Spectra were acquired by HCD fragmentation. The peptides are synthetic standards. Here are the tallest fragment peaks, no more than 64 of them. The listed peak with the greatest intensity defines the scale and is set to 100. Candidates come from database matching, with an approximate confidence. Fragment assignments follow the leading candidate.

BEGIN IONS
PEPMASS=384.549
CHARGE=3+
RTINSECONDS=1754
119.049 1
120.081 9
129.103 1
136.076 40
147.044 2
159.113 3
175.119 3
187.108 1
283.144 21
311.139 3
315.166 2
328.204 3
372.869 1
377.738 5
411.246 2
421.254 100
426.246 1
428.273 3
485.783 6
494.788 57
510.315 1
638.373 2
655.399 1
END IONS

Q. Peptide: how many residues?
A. 9 residues in total.

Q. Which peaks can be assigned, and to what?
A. 175.119 y1 +R; 428.273 y3 +PR; 655.399 y5 +QV; 328.204 y5(2+); 377.738 y6(2+) +V; 421.254 y7(2+) +S; 494.788 y8(2+) +F; 311.139 b2 +YF; 411.246 y3-NH3; 510.315 y4-NH3; 638.373 y5-NH3; 485.783 y8-H2O(2+); 283.144 a2; 159.113 internal SV-CO; 187.108 internal SV; 315.166 internal SVQ; 120.081 immonium F; 136.076 immonium Y

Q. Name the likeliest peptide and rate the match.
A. YFSVQVPRR, 0.99

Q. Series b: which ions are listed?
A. b2.